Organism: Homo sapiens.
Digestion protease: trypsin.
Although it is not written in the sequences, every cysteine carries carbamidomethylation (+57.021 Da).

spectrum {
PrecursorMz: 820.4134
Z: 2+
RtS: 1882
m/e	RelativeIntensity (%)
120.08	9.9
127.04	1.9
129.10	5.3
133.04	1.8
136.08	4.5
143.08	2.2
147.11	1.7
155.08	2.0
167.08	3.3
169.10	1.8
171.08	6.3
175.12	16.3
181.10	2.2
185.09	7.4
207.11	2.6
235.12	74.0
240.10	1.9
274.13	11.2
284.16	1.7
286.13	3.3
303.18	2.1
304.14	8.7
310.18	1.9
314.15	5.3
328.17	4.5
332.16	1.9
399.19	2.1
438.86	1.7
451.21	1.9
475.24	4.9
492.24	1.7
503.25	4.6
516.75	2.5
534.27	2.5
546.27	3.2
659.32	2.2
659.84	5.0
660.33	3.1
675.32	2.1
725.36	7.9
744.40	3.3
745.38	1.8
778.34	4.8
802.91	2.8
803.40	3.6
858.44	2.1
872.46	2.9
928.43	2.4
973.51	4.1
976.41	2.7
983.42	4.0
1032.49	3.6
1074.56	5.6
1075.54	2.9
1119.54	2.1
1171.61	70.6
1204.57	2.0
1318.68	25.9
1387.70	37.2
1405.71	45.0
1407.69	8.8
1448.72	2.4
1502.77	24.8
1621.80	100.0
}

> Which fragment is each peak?
175.12 y1; 503.25 y4; 744.40 y6; 872.46 y7; 973.51 y8; 1074.56 y9; 1171.61 y10; 1318.68 y11; 659.84 y11^2; 1405.71 y12; 1502.77 y13; 235.12 b2; 1387.70 y12-H2O; 304.14 b3-H2O; 451.21 b4-H2O; 167.08 internal-PS-H2O; 185.09 internal-PS; 314.15 internal-PSF-H2O; 332.16 internal-PSF; 120.08 imm. F

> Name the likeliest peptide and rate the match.
HPSFPTTQQLNVDR
Assignment confidence: near certain
Other contenders: nothing close

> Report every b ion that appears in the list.
b2.

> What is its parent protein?
Nidogen-2 (NID2, Q14112), residues 715 to 728.

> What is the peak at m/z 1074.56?
The ion y9 accounts for m/z 1074.56: the last 9 residues (TTQQLNVDR), charge 1+.